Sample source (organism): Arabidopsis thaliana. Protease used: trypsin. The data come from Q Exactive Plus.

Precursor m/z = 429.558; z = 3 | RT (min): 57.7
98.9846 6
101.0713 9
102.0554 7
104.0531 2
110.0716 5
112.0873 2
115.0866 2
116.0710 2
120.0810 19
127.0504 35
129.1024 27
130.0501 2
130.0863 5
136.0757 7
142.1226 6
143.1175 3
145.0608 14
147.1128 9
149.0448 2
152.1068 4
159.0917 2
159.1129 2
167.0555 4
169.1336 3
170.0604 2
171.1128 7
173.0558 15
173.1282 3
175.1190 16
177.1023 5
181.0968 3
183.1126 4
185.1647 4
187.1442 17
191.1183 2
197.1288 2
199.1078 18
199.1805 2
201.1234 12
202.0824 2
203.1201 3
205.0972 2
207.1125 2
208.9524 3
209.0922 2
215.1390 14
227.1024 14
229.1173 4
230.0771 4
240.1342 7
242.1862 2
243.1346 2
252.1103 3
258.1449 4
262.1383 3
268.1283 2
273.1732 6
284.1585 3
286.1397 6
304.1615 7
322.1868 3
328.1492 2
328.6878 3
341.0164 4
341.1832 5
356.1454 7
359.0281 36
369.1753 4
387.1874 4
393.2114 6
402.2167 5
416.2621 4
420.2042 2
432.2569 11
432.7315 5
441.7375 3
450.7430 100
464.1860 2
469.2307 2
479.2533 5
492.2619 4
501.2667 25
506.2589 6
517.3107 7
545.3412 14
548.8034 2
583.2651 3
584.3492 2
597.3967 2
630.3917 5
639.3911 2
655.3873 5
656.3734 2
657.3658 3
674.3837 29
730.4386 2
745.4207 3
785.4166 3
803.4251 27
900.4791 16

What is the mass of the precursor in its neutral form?
1285.652 Da. Working: subtract the proton mass 1.00728 from the m/z, then multiply by 3.

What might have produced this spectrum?
GDLTPEELKER 99%

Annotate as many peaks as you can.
[(102.0554, "imm. E"), (112.0873, "imm. R-NH3"), (145.0608, "a2"), (171.1128, "internal TP-CO"), (173.0558, "b2"), (175.1190, "y1"), (181.0968, "internal TP-H2O"), (187.1442, "internal LT-CO"), (197.1288, "internal LT-H2O"), (199.1078, "internal TP"), (201.1234, "internal DL-CO"), (209.0922, "internal PE-H2O"), (215.1390, "internal LT"), (227.1024, "internal PE"), (229.1173, "internal DL"), (242.1862, "internal LK"), (243.1346, "internal EL"), (258.1449, "a3"), (268.1283, "b3-H2O"), (273.1732, "y4^2"), (286.1397, "b3"), (304.1615, "y2"), (328.1492, "internal TPE"), (328.6878, "y5-H2O^2"), (356.1454, "internal PEE"), (369.1753, "b4-H2O"), (387.1874, "b4"), (393.2114, "y6-H2O^2"), (402.2167, "y6^2"), (432.2569, "y3"), (441.7375, "y7-H2O^2"), (450.7430, "y7^2"), (469.2307, "internal PEEL"), (501.2667, "y8^2"), (545.3412, "y4"), (548.8034, "y9-H2O^2"), (656.3734, "y5-H2O"), (674.3837, "y5"), (785.4166, "y6-H2O"), (803.4251, "y6"), (900.4791, "y7")]
Probably mixed in: NDLTGLAR/2 at m/z 430.24, with b2 230.0771, y4 416.2621, y5 517.3107, y6 630.3917, y7 745.4207